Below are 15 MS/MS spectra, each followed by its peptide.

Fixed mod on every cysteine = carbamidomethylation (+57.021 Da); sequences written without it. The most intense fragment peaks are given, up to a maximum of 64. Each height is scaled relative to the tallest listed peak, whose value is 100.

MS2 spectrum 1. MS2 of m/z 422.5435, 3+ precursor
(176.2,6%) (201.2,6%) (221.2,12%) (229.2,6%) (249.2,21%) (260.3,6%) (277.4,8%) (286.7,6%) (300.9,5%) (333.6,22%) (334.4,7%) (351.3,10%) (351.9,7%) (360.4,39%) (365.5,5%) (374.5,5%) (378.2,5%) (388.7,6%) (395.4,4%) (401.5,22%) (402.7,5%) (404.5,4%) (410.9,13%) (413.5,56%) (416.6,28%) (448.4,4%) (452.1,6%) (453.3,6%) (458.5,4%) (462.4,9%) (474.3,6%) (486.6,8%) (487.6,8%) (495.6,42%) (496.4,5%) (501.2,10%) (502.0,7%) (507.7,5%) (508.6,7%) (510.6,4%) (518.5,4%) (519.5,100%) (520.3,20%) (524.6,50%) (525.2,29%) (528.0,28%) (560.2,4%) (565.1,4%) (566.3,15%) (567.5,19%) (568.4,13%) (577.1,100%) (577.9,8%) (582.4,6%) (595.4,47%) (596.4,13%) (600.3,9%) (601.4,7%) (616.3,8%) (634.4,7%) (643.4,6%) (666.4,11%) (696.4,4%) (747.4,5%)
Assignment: IDHFSFGESVK
Assignment confidence: 99%
Elemental formula: C58H84N14O18
Theoretical neutral mass: 1264.6088 Da
Error: -0.1 ppm
Explained intensity: 28%
Bond coverage: 5 of 10
Observed mass: 1264.609 Da
Assignments:
ion	m/z
y10++	577.1
y9++	519.5
y6++	333.6
y6	666.4
b5	600.3
y4	462.4
y5++	260.3
b5-H2O	582.4
b6	747.4
b5++	300.9

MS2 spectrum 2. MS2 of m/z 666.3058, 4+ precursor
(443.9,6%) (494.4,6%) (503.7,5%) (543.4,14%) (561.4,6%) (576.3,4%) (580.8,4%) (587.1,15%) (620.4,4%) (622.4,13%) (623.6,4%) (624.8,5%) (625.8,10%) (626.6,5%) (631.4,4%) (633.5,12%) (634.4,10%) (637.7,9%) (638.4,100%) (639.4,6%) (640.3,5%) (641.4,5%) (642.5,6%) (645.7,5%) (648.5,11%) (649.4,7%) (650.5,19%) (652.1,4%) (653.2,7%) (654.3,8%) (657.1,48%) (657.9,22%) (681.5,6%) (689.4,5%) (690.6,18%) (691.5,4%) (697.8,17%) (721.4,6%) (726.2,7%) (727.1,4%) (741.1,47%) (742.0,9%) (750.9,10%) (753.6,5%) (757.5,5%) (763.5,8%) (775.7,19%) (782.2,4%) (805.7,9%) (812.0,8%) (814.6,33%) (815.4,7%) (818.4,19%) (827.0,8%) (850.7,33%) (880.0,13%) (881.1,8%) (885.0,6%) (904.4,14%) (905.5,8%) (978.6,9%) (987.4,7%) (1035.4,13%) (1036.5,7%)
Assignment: IPGAYGDTEMFTEEDIKKM[Oxidation]DAER
Assignment confidence: 99%
Elemental formula: C113H176N28O42S2
Theoretical neutral mass: 2661.1938 Da
Error: +0.1 ppm
Explained intensity: 32%
Bond coverage: 6 of 22
Observed mass: 2661.194 Da
Assignments:
ion	m/z
y12++	741.1
y13++	814.6
y22+++	850.7
y21+++	818.4
b8 or y19+++	775.7
y11++	690.6
b9	904.4
b10	1035.4
y14++	880.0
b12-H2O++	633.5
y13-H2O++	805.7
b9 M+1	905.5
b10 M+1	1036.5

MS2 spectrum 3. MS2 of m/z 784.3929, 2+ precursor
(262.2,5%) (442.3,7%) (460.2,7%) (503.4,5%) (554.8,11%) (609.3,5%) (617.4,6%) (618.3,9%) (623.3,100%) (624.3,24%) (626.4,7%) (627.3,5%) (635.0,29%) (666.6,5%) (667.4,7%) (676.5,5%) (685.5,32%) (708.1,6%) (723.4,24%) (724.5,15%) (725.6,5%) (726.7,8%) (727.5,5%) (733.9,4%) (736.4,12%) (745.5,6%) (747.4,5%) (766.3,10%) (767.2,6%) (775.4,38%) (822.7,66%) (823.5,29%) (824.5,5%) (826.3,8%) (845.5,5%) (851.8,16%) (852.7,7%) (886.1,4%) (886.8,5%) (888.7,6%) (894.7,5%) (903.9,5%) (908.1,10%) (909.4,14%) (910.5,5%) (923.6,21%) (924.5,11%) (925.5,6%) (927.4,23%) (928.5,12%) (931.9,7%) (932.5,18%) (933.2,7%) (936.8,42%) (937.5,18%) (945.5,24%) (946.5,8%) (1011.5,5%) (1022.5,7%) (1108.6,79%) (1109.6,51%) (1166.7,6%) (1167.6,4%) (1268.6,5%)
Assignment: VVTCPSTSIPSYTR
Assignment confidence: 99%
Elemental formula: C67H110N18O23S
Theoretical neutral mass: 1566.7712 Da
Error: +0.0 ppm
Explained intensity: 51%
Bond coverage: 8 of 13
Observed mass: 1566.771 Da
Assignments:
ion	m/z
y5	623.3
y10	1108.6
y10 M+1	1109.6
prec-H2O++	775.4
y12++	685.5
y11++	635.0
y5 M+1	624.3
b9	945.5
b9-H2O	927.4
b9-H2O M+1	928.5
y6	736.4
y8	924.5
y10++	554.8
b9 M+1	946.5
b4-H2O	442.3
b4	460.2
b7	745.5
y8 M+1	925.5
y11	1268.6
y9	1011.5

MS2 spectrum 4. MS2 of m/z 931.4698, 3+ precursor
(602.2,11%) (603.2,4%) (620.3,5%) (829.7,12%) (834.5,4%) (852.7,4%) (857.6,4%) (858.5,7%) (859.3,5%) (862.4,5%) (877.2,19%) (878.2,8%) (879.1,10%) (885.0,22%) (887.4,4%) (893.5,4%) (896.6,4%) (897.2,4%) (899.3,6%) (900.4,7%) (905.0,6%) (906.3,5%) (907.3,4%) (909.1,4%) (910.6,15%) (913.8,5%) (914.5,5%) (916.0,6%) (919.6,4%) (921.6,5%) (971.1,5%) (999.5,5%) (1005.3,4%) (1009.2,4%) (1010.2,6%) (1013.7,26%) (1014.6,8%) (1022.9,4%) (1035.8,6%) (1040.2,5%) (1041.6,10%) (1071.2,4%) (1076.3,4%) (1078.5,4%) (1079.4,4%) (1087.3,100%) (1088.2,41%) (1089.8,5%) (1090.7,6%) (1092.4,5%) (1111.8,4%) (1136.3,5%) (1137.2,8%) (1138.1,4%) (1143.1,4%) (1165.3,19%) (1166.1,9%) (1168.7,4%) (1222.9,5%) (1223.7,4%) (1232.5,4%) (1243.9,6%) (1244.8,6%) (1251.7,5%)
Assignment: GYAGDGVFCIPTIYELVINHPDLTK
Assignment confidence: 90%
Elemental formula: C128H194N30O38S
Theoretical neutral mass: 2791.3891 Da
Error: -0.5 ppm
Explained intensity: 35%
Bond coverage: 5 of 24
Observed mass: 2791.388 Da
Assignments:
ion	m/z
y18++	1087.3
y17++	1013.7
y15++	877.2
y20++	1165.3
b7-H2O	602.2
b16++	879.1
b7	620.3
b7-H2O M+1	603.2

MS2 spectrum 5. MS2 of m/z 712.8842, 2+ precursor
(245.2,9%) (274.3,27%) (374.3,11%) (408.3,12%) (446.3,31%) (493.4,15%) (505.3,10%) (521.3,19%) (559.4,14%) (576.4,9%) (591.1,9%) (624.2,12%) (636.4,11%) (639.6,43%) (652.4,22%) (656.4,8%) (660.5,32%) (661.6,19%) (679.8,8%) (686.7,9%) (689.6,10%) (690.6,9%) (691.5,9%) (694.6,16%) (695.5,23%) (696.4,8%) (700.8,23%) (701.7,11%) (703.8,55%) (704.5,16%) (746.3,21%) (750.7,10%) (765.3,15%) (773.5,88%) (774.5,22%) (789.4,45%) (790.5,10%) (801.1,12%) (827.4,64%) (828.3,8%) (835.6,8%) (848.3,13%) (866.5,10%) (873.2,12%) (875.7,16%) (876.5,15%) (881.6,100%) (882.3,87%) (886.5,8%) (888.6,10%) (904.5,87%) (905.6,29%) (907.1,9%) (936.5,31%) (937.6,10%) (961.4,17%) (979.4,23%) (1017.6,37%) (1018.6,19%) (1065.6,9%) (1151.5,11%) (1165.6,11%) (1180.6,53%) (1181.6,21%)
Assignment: FPYLMGGNSVVLK
Assignment confidence: 90%
Other contenders: FPYLMGGNVSVLK (10%)
Elemental formula: C67H105N15O17S
Theoretical neutral mass: 1423.7534 Da
Error: +0.3 ppm
Explained intensity: 38%
Bond coverage: 6 of 12
Observed mass: 1423.754 Da
Assignments, assuming the first:
ion	m/z
y8	773.5
y9	904.5
prec-H2O++	703.8
y11	1180.6
y12++	639.6
y10	1017.6
y9 M+1	905.6
y8 M+1	774.5
b5	652.4
y11 M+1	1181.6
b4	521.3
y10 M+1	1018.6
a4	493.4
b3	408.3
b11	1165.6
b2	245.2
y11++	591.1
y9-H2O	886.5

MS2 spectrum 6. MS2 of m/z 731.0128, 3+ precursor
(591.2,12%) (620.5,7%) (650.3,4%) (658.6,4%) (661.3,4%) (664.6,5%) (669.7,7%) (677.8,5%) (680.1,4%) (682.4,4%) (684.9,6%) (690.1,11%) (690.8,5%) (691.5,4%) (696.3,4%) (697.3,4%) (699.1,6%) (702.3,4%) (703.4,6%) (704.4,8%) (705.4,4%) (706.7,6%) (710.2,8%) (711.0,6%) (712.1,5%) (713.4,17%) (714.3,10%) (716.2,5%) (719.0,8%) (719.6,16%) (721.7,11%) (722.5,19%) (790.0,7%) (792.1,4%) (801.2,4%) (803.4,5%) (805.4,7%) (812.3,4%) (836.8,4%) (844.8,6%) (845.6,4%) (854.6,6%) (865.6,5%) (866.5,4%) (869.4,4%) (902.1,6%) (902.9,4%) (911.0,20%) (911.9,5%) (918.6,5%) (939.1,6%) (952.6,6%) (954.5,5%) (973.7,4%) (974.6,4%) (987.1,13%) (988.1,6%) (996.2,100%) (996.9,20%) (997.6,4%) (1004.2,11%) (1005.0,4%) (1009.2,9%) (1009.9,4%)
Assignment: TVGINTGHVGTSDFTLEDGDR
Assignment confidence: 99%
Elemental formula: C91H143N27O36
Theoretical neutral mass: 2190.0189 Da
Error: -1.1 ppm
Explained intensity: 33%
Bond coverage: 6 of 20
Observed mass: 2190.017 Da
Assignments:
ion	m/z
y19++	996.2
y17++	911.0
y19-H2O++	987.1
y5	591.2
b20++	1009.2
y6	704.4
y7	805.4
y6 M+1	705.4

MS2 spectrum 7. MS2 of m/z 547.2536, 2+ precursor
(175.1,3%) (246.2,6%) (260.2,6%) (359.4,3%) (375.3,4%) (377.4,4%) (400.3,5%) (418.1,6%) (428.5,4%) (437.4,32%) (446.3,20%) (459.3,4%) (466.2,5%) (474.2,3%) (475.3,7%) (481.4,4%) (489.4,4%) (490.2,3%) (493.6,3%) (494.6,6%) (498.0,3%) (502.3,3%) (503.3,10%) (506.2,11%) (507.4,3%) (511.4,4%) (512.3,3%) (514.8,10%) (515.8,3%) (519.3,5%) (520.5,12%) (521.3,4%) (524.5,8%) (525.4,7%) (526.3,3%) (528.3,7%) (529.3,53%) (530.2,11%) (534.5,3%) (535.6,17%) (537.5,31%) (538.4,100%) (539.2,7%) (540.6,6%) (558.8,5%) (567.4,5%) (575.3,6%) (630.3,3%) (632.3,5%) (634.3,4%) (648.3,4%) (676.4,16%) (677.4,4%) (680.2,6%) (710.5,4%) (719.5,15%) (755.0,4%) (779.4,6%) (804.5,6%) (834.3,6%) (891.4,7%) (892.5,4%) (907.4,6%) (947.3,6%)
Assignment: DSSQTEADIK
Assignment confidence: 99%
Elemental formula: C43H72N12O21
Theoretical neutral mass: 1092.4935 Da
Error: -0.8 ppm
Explained intensity: 44%
Bond coverage: 8 of 9
Observed mass: 1092.493 Da
Assignments:
ion	m/z
prec-H2O++	538.4
y8-H2O++	437.4
y4	446.3
y6	676.4
b7	719.5
y8	891.4
y5	575.3
b8	834.3
y7	804.5
y2	260.2
b9	947.3
b4	418.1
b5	519.3
y8 M+1	892.5
b6	648.3
y3	375.3
y6 M+1	677.4
a2	175.1
b6-H2O	630.3

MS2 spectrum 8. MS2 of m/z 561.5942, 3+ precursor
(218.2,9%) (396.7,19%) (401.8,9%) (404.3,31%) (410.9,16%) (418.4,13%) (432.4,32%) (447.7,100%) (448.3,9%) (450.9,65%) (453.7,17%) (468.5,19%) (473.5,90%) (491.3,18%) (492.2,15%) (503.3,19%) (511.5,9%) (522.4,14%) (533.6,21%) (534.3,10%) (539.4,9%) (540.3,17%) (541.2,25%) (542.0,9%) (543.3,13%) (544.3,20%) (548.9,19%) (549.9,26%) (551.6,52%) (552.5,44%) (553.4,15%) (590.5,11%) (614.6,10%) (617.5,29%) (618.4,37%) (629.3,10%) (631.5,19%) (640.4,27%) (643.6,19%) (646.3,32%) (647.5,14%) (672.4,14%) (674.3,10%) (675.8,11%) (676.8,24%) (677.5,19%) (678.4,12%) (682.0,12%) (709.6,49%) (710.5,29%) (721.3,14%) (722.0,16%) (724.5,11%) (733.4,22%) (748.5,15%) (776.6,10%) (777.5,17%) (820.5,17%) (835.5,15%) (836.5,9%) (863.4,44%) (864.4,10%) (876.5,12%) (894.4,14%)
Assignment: GTKFDDGVDMNVADAK
Assignment confidence: 99%
Elemental formula: C70H111N19O27S
Theoretical neutral mass: 1681.7618 Da
Error: -0.6 ppm
Explained intensity: 25%
Bond coverage: 7 of 15
Observed mass: 1681.761 Da
Assignments:
ion	m/z
y8	863.4
y8++	432.4
b6-H2O	646.3
y4	404.3
y6	617.5
b12++	640.4
b14++	733.4
b9++	468.5
y5	503.3
b8	820.5
b8++	410.9
y7	748.5
b6-H2O M+1	647.5
b7	721.3
y8 M+1	864.4
y2	218.2

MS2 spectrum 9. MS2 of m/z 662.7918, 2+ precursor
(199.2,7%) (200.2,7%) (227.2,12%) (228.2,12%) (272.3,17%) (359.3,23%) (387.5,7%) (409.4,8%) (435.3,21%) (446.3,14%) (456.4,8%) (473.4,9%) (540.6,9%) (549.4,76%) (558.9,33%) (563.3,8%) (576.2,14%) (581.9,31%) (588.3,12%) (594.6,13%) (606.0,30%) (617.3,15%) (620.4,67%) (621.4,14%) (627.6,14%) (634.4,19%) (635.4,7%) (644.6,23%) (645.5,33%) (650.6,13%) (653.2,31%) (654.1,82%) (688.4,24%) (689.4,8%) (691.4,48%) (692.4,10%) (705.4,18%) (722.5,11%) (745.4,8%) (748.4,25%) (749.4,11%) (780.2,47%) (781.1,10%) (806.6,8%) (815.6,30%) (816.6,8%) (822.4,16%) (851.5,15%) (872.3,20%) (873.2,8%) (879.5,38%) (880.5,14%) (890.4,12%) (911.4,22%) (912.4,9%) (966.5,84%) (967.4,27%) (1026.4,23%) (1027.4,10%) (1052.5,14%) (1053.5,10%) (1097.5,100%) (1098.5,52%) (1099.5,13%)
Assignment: NLMSGMAGQCQK
Assignment confidence: 99%
Elemental formula: C51H89N17O18S3
Theoretical neutral mass: 1323.5734 Da
Error: -3.3 ppm
Explained intensity: 59%
Bond coverage: 9 of 11
Observed mass: 1323.569 Da
Assignments:
ion	m/z
y10	1097.5
y9	966.5
prec-H2O++	654.1
y10++	549.4
y5	620.4
y10 M+1	1098.5
y6	691.4
y8	879.5
y11++	606.0
y9 M+1	967.4
b7-NH3	688.4
b3	359.3
y3	435.3
b6	634.4
b7	705.4
y7	822.4
b6-NH3	617.3
b4	446.3
y8 M+1	880.5
y5 M+1	621.4
b2	228.2
b9	890.4
y6 M+1	692.4
y4	563.3
b7-NH3 M+1	689.4
b8-NH3	745.4
a2	200.2
b6 M+1	635.4

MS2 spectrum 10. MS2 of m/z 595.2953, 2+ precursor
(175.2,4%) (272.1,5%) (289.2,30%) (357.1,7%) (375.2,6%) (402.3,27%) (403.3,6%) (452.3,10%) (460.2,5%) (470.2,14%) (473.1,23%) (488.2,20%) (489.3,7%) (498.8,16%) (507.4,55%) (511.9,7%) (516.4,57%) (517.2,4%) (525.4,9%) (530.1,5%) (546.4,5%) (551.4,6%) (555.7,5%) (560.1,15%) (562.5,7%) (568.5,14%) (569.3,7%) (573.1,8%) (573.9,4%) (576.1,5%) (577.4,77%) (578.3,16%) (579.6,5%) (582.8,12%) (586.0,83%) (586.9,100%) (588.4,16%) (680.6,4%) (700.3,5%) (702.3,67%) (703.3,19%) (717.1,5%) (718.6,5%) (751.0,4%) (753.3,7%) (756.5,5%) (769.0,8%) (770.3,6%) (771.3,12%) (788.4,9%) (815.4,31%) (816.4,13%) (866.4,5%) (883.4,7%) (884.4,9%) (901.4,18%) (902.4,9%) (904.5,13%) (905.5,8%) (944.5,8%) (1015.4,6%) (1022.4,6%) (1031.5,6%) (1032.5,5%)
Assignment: ASSELDNAINR
Assignment confidence: 99%
Elemental formula: C47H80N16O20
Theoretical neutral mass: 1188.5735 Da
Error: +2.2 ppm
Explained intensity: 59%
Bond coverage: 8 of 10
Observed mass: 1188.576 Da
Assignments:
ion	m/z
prec-H2O++	586.0
y6	702.3
y9++	516.4
y9-H2O++	507.4
y7	815.4
y2	289.2
y3	402.3
y4 or y8++	473.1
b5	488.2
y6 M+1	703.3
b9	901.4
y10++	560.1
b5-H2O	470.2
y7 M+1	816.4
b8-NH3	771.3
b8	788.4
b9-NH3	884.4
b9 M+1	902.4
y8	944.5
b4-H2O	357.1
b5 M+1	489.3
b9-H2O	883.4
y3 M+1	403.3
b8-H2O	770.3
b10	1015.4
y9	1031.5
b4	375.2
b7-NH3	700.3
y2-NH3	272.1
a5	460.2
y9 M+1	1032.5
y1	175.2

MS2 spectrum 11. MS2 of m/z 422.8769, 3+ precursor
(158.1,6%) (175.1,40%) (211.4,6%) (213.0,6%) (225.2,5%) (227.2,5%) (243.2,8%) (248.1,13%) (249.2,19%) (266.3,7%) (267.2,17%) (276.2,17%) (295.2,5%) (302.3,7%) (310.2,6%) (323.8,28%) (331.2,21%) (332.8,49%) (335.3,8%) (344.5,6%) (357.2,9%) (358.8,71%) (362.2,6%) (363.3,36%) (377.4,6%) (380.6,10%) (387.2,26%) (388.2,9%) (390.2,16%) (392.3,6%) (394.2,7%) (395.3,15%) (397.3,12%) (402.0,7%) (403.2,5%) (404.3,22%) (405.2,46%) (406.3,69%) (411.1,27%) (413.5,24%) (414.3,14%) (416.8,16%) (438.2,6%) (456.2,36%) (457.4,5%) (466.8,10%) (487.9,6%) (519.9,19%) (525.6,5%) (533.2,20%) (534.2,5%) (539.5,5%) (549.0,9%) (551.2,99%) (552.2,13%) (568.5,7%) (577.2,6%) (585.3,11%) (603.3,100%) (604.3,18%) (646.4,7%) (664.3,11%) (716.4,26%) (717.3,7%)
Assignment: LGDGLFLESCR
Assignment confidence: 99%
Elemental formula: C54H87N15O18S
Theoretical neutral mass: 1265.6074 Da
Error: +1.1 ppm
Explained intensity: 58%
Bond coverage: 7 of 10
Observed mass: 1265.609 Da
Assignments:
ion	m/z
b6	603.3
y4	551.2
b7++	358.8
y6++	406.3
y5++	332.8
y1	175.1
b5	456.2
y5-H2O++	323.8
b7	716.4
y4-H2O	533.2
b6 M+1	604.3
y4++	276.2
prec-H2O+++	416.8
y4 M+1	552.2
y6-H2O++	397.3
y5	664.3
b9++	466.8
y9++	549.0
b7 M+1	717.3
b5-H2O	438.2
y1-NH3	158.1
y10++	577.2
b5 M+1	457.4

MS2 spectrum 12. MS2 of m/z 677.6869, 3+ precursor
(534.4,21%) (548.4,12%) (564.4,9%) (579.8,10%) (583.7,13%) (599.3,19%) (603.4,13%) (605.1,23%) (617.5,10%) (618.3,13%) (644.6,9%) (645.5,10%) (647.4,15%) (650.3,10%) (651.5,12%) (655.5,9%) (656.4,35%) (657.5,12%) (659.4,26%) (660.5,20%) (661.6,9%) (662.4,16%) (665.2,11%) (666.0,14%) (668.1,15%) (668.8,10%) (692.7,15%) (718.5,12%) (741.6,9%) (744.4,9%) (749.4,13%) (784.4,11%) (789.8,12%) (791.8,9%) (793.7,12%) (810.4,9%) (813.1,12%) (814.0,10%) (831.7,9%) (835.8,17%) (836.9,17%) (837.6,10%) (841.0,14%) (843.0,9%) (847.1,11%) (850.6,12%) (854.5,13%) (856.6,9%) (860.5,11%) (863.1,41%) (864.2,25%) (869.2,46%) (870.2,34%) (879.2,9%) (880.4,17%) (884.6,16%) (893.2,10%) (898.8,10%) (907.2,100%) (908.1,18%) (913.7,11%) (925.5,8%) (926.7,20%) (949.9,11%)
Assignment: AFPELEADVIDIALNICK
Assignment confidence: 90%
Elemental formula: C91H147N21O29S
Theoretical neutral mass: 2030.0394 Da
Error: -0.3 ppm
Explained intensity: 20%
Bond coverage: 5 of 17
Observed mass: 2030.039 Da
Assignments:
ion	m/z
y16++	907.2
b16++	863.1
y4 or b10-H2O++	534.4
y5	647.4
y6	718.5
y10++	579.8

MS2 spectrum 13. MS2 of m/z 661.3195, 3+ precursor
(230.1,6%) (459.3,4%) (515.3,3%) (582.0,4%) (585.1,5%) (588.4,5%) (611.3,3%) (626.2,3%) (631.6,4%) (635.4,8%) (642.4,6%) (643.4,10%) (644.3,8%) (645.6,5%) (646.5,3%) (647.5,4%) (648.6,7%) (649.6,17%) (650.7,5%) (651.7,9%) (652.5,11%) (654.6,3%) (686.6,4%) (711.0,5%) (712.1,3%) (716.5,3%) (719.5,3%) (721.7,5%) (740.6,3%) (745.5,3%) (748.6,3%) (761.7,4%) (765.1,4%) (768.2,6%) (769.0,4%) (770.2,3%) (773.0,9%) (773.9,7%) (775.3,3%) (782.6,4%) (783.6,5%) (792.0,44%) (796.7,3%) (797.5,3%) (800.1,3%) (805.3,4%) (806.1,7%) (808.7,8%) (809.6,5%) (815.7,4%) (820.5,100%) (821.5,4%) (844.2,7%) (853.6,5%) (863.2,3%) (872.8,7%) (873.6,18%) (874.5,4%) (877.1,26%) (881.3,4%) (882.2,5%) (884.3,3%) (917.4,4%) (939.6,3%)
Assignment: DNIGPIEYYPQGGFHFK
Assignment confidence: 90%
Elemental formula: C94H128N22O26
Theoretical neutral mass: 1980.9370 Da
Error: -0.2 ppm
Explained intensity: 38%
Bond coverage: 4 of 16
Observed mass: 1980.937 Da
Assignments:
ion	m/z
y7 or y14++	820.5
y13++	792.0
y15++	877.1
y5	635.4
b2	230.1
y8	917.4

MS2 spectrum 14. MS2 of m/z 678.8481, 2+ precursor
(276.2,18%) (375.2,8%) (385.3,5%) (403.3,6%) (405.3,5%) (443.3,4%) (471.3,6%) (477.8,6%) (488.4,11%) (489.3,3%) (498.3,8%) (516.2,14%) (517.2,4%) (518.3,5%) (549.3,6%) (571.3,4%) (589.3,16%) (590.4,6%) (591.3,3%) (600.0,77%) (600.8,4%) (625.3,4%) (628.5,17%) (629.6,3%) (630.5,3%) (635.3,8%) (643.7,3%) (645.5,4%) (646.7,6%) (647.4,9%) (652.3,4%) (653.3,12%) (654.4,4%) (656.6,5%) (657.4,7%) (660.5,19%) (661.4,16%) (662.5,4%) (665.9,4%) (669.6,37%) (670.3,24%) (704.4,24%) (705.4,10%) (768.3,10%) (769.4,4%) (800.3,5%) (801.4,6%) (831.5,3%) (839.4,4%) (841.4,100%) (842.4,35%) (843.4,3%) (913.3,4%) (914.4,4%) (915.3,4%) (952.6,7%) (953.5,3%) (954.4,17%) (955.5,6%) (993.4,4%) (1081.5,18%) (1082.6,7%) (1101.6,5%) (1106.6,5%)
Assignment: TGPFIHDAIETR
Assignment confidence: 99%
Elemental formula: C60H93N17O19
Theoretical neutral mass: 1355.6834 Da
Error: -1.3 ppm
Explained intensity: 75%
Bond coverage: 10 of 11
Observed mass: 1355.682 Da
Assignments:
ion	m/z
y7	841.4
y10++	600.0
prec-H2O++	669.6
y7 M+1	842.4
y6	704.4
b10	1081.5
y2	276.2
y8	954.4
y11++	628.5
y5	589.3
b5	516.2
b6	653.3
a5	488.4
b7	768.3
y6 M+1	705.4
a4	375.2
b6-H2O	635.3
b5-H2O	498.3
b10 M+1	1082.6
b9	952.6
y8 M+1	955.5
y8++	477.8
b4	403.3
y5 M+1	590.4
y3	405.3
y4	518.3
b4-H2O	385.3
y9	1101.6
b7 M+1	769.4
b5 M+1	517.2
b8	839.4
a6	625.3
y5-H2O	571.3
b6 M+1	654.4
b9 M+1	953.5

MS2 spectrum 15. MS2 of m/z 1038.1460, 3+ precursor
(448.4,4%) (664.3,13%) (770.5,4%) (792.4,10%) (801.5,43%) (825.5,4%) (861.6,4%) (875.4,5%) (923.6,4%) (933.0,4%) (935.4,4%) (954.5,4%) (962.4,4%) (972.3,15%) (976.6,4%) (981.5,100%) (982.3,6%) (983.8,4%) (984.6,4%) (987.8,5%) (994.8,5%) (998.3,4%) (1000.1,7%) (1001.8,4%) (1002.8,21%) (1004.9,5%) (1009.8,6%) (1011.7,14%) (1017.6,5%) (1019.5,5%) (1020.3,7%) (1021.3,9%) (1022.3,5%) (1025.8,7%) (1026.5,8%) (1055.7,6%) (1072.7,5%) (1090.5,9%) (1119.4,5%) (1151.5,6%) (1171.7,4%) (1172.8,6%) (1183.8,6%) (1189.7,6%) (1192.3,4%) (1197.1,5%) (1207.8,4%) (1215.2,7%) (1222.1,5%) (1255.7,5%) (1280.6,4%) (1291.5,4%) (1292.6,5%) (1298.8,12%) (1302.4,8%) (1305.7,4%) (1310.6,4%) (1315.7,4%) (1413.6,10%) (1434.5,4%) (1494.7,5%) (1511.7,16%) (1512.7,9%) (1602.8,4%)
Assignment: TMVGNFGNFENNSVPEWVNTGLQECLR
Assignment confidence: 90%
Elemental formula: C134H202N38O44S2
Theoretical neutral mass: 3111.4179 Da
Error: -0.5 ppm
Explained intensity: 27%
Bond coverage: 8 of 26
Observed mass: 3111.416 Da
Assignments:
ion	m/z
y13++	801.5
b18-H2O++	1002.8
b14	1511.7
y13-H2O++	792.4
b25++	1413.6
b14 M+1	1512.7
y9	1090.5
y10	1189.7
y7	875.4
b17++	962.4
y8	976.6
y3	448.4
y22++	1305.7

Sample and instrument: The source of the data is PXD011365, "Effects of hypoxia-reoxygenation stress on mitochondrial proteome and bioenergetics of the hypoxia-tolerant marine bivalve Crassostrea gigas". organism=Magallana gigas. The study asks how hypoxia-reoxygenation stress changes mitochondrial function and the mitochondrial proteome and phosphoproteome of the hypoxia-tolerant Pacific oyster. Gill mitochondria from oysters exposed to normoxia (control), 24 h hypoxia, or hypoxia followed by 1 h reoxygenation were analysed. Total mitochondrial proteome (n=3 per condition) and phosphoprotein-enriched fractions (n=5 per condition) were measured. Protease for the digest: trypsin. Fragments were measured at unit resolution, so match them within 0.5 m/z.